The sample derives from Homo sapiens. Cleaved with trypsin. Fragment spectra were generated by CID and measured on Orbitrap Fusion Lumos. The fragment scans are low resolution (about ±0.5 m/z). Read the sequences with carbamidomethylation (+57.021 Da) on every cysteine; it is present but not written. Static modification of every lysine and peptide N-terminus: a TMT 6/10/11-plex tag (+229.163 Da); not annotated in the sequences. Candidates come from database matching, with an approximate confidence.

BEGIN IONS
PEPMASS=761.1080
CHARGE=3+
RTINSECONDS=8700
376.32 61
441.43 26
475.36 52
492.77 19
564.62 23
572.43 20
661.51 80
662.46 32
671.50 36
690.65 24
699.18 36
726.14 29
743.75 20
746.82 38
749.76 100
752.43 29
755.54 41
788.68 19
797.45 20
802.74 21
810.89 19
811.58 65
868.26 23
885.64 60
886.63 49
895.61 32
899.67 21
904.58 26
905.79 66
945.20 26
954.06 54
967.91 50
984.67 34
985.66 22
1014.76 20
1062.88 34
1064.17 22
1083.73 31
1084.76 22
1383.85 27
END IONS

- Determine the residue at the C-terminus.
  K, lysine.

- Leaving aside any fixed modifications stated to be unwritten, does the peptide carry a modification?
  No.

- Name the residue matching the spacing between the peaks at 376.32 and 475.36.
  The gap amounts to 99.04; the matching residue is valine (V) at residue mass 99.07.

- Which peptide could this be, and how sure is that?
  * QTLVVDVVANGGHTWVK [0.99]

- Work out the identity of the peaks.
  376.32 y1, 475.36 y2, 564.62 y8^2+, 572.43 b3, 661.51 y3, 662.46 y3 isotope, 671.50 b4, 699.18 y11^2+, 755.54 p-H2O^3+, 810.89 b14^2+, 885.64 b6, 899.67 y5, 984.67 b7, 985.66 b7 isotope, 1083.73 b8, 1084.76 b8 isotope

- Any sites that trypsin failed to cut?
  No missed sites.

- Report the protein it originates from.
  UPF0415 protein C7orf25 (C7orf25, Q9BPX7), residues 102 to 118.

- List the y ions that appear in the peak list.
  y1, y2, y3, y5, y8 and y11.

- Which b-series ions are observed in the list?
  b3, b4, b6, b7, b8 and b14.